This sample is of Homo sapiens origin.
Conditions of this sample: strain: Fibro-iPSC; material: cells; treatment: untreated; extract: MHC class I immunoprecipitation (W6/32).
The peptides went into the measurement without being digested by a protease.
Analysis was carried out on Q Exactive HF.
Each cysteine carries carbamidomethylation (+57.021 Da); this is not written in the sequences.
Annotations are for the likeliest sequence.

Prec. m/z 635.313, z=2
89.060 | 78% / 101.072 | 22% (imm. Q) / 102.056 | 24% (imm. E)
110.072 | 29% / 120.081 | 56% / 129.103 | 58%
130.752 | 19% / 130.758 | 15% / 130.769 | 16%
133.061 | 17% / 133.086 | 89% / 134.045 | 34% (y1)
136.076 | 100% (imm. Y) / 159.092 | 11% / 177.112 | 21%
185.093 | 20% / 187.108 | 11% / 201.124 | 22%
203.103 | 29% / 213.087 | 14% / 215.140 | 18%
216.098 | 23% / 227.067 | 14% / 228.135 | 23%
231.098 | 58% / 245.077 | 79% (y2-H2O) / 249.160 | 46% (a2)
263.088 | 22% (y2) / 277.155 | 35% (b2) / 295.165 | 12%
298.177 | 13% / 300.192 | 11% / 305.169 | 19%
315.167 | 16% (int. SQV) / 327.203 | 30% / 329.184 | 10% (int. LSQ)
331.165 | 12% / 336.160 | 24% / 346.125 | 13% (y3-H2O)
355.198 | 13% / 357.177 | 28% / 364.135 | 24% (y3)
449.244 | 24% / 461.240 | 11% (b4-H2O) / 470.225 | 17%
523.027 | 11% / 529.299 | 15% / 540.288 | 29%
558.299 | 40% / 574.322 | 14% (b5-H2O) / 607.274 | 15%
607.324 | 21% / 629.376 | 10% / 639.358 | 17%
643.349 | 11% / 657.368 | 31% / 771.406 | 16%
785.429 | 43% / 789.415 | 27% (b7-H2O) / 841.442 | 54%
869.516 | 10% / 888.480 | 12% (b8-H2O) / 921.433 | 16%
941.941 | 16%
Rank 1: YLTTLSQVTED
Confidence in the match: 0.90
Formula: C55H88N12O22
Theoretical neutral mass: 1268.6136 Da
Explained intensity: 29%
Protein match: Squalene synthase (FDFT1, P37268)